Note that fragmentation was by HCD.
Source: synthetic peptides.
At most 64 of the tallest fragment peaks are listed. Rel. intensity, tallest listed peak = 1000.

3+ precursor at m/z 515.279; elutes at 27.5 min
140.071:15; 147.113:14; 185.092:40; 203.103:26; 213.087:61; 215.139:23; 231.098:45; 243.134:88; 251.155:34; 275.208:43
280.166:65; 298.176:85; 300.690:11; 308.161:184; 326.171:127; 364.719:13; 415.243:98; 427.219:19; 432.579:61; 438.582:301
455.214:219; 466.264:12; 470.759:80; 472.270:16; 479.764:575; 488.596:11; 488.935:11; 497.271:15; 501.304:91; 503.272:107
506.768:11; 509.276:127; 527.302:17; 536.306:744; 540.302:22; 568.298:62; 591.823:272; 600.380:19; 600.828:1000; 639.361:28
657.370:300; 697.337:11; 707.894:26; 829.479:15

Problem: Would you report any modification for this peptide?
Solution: No, nothing to report.

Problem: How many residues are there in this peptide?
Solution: It has 13 residues.

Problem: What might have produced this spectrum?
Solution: ETIEIETQVPEKK [0.99]

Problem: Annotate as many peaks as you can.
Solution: y1+ (147.113); a2+ (203.103); b2-H2O+ (213.087); internal TI (215.139); b2+ (231.098); internal IE (243.134); y4++ (251.155); y2+ (275.208); y5++ (300.690); b3-H2O+ (326.171); y6++ (364.719); y7++ (415.243); y11+++ (438.582); b4-H2O+ (455.214); y8-H2O++ (470.759); y8++ (479.764); y4+ (501.304); prec-H2O+++ (509.276); y9-H2O++ (527.302); y9++ (536.306); b5-H2O+ (568.298); y10-H2O++ (591.823); y10++ (600.828); y11++ (657.370); b6-H2O+ (697.337); y12++ (707.894); y7+ (829.479)